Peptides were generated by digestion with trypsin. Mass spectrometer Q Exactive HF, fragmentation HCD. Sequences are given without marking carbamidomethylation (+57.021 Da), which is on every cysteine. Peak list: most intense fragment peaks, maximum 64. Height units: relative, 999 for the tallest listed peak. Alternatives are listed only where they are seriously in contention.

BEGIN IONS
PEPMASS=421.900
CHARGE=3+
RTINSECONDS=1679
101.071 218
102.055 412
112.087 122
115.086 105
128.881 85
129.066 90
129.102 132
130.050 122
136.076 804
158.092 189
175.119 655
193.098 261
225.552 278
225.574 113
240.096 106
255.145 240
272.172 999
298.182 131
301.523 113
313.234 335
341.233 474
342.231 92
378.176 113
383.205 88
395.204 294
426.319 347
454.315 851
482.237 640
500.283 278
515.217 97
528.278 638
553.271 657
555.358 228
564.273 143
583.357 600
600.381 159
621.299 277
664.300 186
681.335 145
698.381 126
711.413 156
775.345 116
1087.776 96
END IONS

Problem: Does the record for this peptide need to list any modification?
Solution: No, nothing to report.

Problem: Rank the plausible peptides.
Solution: {"RAILEQASGYR": "99%"}

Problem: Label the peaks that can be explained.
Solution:
- 101.07: Q immonium
- 102.06: E immonium
- 112.09: R-17 immonium
- 136.08: Y immonium
- 158.09: y1-17
- 175.12: y1
- 313.23: a3
- 341.23: b3
- 378.18: y3-17
- 395.20: y3
- 426.32: a4
- 454.32: b4
- 482.24: y4
- 553.27: y5
- 555.36: a5
- 583.36: b5
- 664.30: y6-17
- 681.34: y6
- 711.41: b6

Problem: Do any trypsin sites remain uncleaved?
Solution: The peptide has 1, after R1.

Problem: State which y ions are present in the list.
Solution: y1, y3, y4, y5 and y6.

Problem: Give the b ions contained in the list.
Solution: b3, b4, b5 and b6.